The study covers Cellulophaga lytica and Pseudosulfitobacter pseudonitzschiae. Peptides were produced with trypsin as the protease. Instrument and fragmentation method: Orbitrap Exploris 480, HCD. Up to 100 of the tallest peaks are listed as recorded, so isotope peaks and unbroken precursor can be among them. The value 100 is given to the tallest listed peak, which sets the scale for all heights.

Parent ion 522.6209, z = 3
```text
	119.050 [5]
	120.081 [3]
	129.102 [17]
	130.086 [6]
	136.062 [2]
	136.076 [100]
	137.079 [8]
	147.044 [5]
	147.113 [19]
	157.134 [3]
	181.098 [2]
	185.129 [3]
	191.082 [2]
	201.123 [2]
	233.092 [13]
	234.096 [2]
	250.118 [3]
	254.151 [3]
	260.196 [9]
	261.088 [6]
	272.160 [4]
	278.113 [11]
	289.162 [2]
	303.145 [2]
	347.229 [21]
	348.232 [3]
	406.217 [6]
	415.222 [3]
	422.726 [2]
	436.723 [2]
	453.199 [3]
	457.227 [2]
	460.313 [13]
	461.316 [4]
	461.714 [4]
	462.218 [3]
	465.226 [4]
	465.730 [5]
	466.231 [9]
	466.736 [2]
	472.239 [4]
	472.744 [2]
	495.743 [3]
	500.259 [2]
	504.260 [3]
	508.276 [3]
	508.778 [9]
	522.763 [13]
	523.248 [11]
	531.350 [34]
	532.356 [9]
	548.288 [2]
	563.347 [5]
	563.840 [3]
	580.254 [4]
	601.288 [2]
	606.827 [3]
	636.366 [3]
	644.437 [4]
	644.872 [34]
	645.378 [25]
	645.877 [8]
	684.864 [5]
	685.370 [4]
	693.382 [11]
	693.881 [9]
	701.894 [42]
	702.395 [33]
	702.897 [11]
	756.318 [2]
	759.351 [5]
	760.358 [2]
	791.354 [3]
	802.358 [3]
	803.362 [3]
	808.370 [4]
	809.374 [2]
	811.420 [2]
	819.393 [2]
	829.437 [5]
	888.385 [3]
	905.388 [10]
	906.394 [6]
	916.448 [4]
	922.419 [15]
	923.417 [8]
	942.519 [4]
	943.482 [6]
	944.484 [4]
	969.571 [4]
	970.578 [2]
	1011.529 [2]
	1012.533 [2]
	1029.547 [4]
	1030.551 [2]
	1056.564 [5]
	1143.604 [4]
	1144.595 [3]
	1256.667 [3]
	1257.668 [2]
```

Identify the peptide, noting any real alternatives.
YNYRPNNIAISLK
P(correct): 99%

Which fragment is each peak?
129.102 (y(1)-H2O+), 130.086 (y(1)-NH3+), 136.076 (imm. Y), 137.079 (imm. Y M+1), 147.113 (y(1)+), 157.134 (int. IA-CO), 185.129 (int. IA), 201.123 (int. IS), 250.118 (a(2)+), 254.151 (int. AIS-H2O), 260.196 (y(2)+), 261.088 (b(2)-NH3+), 272.160 (int. AIS), 278.113 (b(2)+), 347.229 (y(3)+), 348.232 (y(3)+ M+1), 453.199 (b(7)-NH3++), 460.313 (y(4)+), 461.316 (y(4)+ M+1), 461.714 (b(7)++), 462.218 (b(7)++ M+1), 531.350 (y(5)+), 532.356 (y(5)+ M+1), 563.347 (y(10)++), 580.254 (b(4)-NH3+), 636.366 (y(11)-NH3++), 644.437 (y(6)+), 644.872 (y(11)++), 645.378 (y(11)++ M+1), 645.877 (y(11)++ M+2), 693.382 (y(12)-NH3++), 693.881 (y(12)-NH3++ M+1), 701.894 (y(12)++), 702.395 (y(12)++ M+1), 702.897 (y(12)++ M+2), 791.354 (b(6)-NH3+), 808.370 (b(6)+), 809.374 (b(6)+ M+1), 905.388 (b(7)-NH3+), 906.394 (b(7)-NH3+ M+1), 922.419 (b(7)+), 923.417 (b(7)+ M+1), 969.571 (y(9)+), 970.578 (y(9)+ M+1)

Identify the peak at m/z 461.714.
What appears at m/z 461.714 is b(7)++, namely the first 7 residues (YNYRPNN), charge 2+.

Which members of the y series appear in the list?
y1, y2, y3, y4, y5, y6, y9, y10, y11 and y12.